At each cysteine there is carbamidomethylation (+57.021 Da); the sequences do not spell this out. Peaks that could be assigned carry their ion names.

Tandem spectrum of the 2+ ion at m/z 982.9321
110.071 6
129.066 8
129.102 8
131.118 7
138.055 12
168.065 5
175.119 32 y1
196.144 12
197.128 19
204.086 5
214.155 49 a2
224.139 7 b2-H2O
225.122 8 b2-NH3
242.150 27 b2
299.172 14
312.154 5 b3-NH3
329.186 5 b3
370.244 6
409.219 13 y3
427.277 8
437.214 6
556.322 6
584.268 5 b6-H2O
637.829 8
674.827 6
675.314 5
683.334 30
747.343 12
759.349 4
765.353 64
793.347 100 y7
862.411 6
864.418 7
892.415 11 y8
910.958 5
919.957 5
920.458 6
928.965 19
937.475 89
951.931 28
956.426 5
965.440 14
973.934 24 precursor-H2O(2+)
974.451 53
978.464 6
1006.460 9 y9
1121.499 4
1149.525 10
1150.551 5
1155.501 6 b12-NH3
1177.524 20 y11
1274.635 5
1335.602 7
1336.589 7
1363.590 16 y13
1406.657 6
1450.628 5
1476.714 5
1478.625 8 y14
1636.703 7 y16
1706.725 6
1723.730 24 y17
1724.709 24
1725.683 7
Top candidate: QISGTDGEGNNVPS[Formyl]GDFSR, 0.55; alternatively QISGTDGEGNNVPSGDFS[Formyl]R, 0.25; alternatively another sequence or form, 0.20

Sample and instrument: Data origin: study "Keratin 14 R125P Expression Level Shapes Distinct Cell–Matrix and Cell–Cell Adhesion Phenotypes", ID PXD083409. The sample originates from Homo sapiens. The sample: material: integrin adhesion complexes from keratinocytes; time: 72 h culture; extract: DTBP-crosslinked integrin adhesion complex isolation, in-gel trypsin digestion. Digestion protease: trypsin. The mass spectrometer was Q Exactive HF.